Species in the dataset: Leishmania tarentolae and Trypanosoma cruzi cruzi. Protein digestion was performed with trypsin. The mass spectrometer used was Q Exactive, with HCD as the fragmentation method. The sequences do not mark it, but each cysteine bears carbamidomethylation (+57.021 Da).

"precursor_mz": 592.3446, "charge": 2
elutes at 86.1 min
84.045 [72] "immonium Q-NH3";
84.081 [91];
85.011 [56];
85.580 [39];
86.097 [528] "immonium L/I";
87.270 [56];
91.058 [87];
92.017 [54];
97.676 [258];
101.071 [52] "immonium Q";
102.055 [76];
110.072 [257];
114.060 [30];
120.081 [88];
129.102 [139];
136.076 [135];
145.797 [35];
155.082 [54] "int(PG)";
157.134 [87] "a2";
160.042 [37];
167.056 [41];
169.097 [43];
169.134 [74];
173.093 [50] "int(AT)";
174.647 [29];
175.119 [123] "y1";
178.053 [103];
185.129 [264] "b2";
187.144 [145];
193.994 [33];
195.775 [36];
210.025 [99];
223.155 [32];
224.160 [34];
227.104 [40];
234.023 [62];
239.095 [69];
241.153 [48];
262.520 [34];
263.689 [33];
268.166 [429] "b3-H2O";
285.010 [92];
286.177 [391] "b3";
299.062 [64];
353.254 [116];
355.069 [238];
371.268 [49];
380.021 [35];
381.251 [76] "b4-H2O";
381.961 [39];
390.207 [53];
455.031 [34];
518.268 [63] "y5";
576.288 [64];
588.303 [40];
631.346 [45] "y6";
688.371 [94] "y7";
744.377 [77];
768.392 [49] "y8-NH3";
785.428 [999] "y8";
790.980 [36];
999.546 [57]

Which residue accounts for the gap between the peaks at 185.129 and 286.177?
The distance between the peaks is 101.048, which fits the residue mass of threonine (T), 101.048.

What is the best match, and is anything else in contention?
  LATIPGLGGTQR - 0.99

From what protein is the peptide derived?
Enoyl-coA hydratase/isomerase-like protein (LtaPh_2924700, A0A640KM12, Leishmania tarentolae), residues 144 to 155.

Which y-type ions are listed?
y1, y5, y6, y7 and y8.

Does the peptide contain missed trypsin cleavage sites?
Count: 0.

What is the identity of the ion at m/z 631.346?
The peak at m/z 631.346 comes from y6, that is, the last 6 residues (LGGTQR), charge 1+.